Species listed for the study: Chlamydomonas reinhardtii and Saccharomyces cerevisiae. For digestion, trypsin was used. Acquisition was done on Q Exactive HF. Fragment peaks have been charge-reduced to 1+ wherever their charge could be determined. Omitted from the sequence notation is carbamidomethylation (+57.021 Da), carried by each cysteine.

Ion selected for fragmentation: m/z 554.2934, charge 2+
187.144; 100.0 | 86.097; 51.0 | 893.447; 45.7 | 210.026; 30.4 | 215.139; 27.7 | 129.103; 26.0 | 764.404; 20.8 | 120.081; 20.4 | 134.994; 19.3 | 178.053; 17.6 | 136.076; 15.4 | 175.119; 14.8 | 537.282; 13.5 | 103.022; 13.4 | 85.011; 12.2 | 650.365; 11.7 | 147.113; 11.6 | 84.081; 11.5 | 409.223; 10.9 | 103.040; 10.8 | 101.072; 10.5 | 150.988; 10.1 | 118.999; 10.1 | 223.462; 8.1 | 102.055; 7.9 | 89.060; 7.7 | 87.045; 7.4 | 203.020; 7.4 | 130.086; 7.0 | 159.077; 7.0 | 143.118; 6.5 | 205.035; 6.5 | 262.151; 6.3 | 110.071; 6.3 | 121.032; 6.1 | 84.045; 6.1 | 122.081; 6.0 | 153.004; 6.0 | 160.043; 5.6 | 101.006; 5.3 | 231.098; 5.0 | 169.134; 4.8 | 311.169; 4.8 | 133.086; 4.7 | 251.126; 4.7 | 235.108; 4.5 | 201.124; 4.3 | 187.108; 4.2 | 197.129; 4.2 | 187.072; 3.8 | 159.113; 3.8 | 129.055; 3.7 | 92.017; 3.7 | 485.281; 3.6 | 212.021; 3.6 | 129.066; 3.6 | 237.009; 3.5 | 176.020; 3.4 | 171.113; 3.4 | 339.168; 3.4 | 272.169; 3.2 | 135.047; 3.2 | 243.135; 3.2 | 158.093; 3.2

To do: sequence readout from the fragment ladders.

Precursor record: m/z 554.2934 | charge 2+ | neutral mass 1106.572 Da.

y series, reading in from the C-terminus, initial value water plus a proton (19.018):
y1 175.119: +156.101 = R
y2 262.151: +87.032 = S
y3 409.223: +147.072 = F
y4 537.282: +128.059 = Q
y5 650.365: +113.083 = L/I
y6 764.404: +114.039 = N
y7 893.447: +129.043 = E
The last y ion falls 214.13 short of MH+, which corresponds to a gap that could be L/I + T

That gives [214.13 Da]ENLQFSR; these steps do not settle the rest. L is written for L/I.

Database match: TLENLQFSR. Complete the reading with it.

TL accounts for the 214.13 gap (calc. 214.132).
The peptide's calculated mass is 1106.572 Da.

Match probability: 99%
Labelled peaks: [(175.119, "y1"), (262.151, "y2"), (409.223, "y3"), (537.282, "y4"), (650.365, "y5"), (764.404, "y6"), (893.447, "y7"), (215.139, "b2"), (158.093, "y1-NH3"), (197.129, "b2-H2O"), (187.144, "a2"), (235.108, "internal FS"), (243.135, "internal LE"), (84.045, "E-H2O immonium"), (86.097, "L/I immonium"), (101.072, "Q immonium"), (102.055, "E immonium"), (120.081, "F immonium")]